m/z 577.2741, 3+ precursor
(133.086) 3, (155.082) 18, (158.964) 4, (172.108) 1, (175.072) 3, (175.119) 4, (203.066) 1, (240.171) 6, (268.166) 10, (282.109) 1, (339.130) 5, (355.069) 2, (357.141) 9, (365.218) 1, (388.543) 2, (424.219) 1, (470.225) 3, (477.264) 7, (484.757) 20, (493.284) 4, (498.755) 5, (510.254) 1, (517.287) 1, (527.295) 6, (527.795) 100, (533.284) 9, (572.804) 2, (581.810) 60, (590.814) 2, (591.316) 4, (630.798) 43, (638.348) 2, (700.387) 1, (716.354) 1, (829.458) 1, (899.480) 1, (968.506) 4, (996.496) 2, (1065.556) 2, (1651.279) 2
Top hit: DSPGIPPS(+79.97)AGAHQLFR [very high]
Calculated monoisotopic mass: 1728.7985 Da | Matched intensity: 55% | Observed mass: 1728.800 Da | Order not shown by the fragments: D1-S2, P3-G4, P6-S8, A9-A11, H12-F15
Assigned peaks:
* 581.810 = y11-H3PO4(2+)
* 630.798 = y11(2+)
* 484.757 = y9-H3PO4(2+)
* 155.082 = PG internal
* 268.166 = PGI internal
* 357.141 = b4
* 533.284 = y10-H3PO4(2+)
* 339.130 = b4-H2O
* 175.119 = y1
* 968.506 = y9-H3PO4
* 470.225 = b5
* 175.072 = a2
* 1065.556 = y10-H3PO4
* 638.348 = y12-H3PO4(2+)
* 203.066 = b2
* 700.387 = y5
* 282.109 = b3-H2O
* 899.480 = y8
* 365.218 = PGIP internal

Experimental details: Recorded for this sample: run type: standard; material: synthetic phosphopeptide library; library pool: 4. No biological sample was used; the peptides were synthesised.